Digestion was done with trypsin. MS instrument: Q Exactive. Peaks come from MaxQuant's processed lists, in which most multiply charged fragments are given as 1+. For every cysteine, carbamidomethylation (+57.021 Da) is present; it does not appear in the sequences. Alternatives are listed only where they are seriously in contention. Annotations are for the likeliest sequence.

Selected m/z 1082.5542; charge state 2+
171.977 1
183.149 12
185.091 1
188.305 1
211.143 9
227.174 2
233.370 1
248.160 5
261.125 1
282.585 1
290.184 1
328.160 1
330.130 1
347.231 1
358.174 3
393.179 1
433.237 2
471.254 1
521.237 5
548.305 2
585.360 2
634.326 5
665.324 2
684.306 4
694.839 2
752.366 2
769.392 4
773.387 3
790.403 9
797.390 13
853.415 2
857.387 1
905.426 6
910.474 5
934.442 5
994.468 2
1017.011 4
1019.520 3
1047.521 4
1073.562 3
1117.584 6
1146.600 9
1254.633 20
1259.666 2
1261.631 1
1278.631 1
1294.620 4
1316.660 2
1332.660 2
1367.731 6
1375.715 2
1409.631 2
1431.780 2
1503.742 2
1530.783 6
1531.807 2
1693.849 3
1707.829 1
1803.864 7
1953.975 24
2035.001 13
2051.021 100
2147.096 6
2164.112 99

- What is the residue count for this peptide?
  Peptide length = 18 residues.

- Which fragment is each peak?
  [(248.160, "y(2) +TK"), (347.231, "y(3) +V"), (548.305, "y(5) +SN"), (790.403, "y(7) +QN"), (905.426, "y(8) +D"), (1117.584, "y(10) +VL"), (1254.633, "y(11) +H"), (1367.731, "y(12) +I"), (1530.783, "y(13) +Y"), (1693.849, "y(14) +Y"), (1953.975, "y(16) +PY"), (2051.021, "y(17) +P"), (211.143, "b(2) +IP"), (471.254, "b(4) +PY"), (634.326, "b(5) +Y"), (797.390, "b(6) +Y"), (910.474, "b(7) +I"), (1047.521, "b(8) +H"), (1146.600, "b(9) +V"), (1259.666, "b(10) +L"), (773.387, "y(7)-17"), (1017.011, "y(17)-18^2"), (290.184, "b(3)-18"), (183.149, "a(2)"), (769.392, "a(6)"), (1073.562, "precursor-18^2"), (2164.112, "precursor"), (261.125, "int PY"), (358.174, "int PPY"), (521.237, "int PPYY"), (684.306, "int PPYYY")]

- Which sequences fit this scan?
  IPPYYYIHVLDQNSNVTK
ID confidence: confident

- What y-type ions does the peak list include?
  y2, y3, y5, y7, y8, y10, y11, y12, y13, y14, y16 and y17.

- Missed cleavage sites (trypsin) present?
  No missed sites.

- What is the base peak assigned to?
  Ion y(17) is the peak at m/z 2051.021: the last 17 residues (PPYYYIHVLDQNSNVTK), charge 1+.

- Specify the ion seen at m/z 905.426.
  m/z 905.426 is assigned as y(8), that is, the last 8 residues (DQNSNVTK), charge 1+.